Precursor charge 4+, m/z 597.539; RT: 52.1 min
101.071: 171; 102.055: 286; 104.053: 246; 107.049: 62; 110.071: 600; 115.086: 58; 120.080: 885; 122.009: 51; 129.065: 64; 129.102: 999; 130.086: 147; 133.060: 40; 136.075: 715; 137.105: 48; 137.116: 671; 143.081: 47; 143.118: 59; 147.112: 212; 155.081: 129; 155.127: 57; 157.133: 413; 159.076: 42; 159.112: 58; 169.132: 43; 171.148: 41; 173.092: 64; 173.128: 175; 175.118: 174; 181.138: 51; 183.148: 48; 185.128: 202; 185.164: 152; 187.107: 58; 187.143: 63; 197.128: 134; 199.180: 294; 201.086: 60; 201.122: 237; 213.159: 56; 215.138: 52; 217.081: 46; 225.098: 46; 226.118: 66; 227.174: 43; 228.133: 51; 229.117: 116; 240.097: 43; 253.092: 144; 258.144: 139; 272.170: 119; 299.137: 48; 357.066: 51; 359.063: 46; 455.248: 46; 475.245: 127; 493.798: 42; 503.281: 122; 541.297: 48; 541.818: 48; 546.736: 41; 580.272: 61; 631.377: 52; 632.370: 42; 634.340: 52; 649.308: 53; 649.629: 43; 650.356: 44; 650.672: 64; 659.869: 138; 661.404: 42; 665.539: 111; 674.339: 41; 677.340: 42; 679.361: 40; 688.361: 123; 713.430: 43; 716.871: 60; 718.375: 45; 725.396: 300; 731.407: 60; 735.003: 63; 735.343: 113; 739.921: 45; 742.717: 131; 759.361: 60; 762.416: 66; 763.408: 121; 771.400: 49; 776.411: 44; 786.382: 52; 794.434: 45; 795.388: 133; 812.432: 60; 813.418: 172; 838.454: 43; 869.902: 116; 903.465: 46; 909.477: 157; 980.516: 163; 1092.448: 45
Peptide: LAEQAERYEDMAAFMKGAVEK
Probability: 0.90
PTMs: none
Molecular formula: C103H163N27O34S2
Intensity explained: 42%
Protein match: 14-3-3 protein sigma (SFN, P31947)
Residues whose order the peaks leave open: L1-A2, E3-E9, D10-A12, G17-E20
Peak identities:
m/z 101.071: Imm-Q
m/z 102.055: Imm-E
m/z 104.053: Imm-M
m/z 120.080: Imm-F
m/z 129.102: y(1)-H2O
m/z 130.086: y(1)-NH3
m/z 136.075: Imm-Y
m/z 147.112: y(1)
m/z 157.133: a(2)
m/z 185.128: b(2)
m/z 228.133: int. GAV
m/z 258.144: y(2)-H2O
m/z 455.248: y(8)²⁺
m/z 503.281: y(5)
m/z 631.377: y(6)
m/z 649.308: y(12)²⁺
m/z 735.003: y(19)³⁺
m/z 735.343: y(19)³⁺+i
m/z 762.416: y(7)
m/z 909.477: y(8)
m/z 980.516: y(9)

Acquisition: The sample under study is from Homo sapiens. The peptides come from proteins digested with trypsin. Ion dissociation was performed by HCD.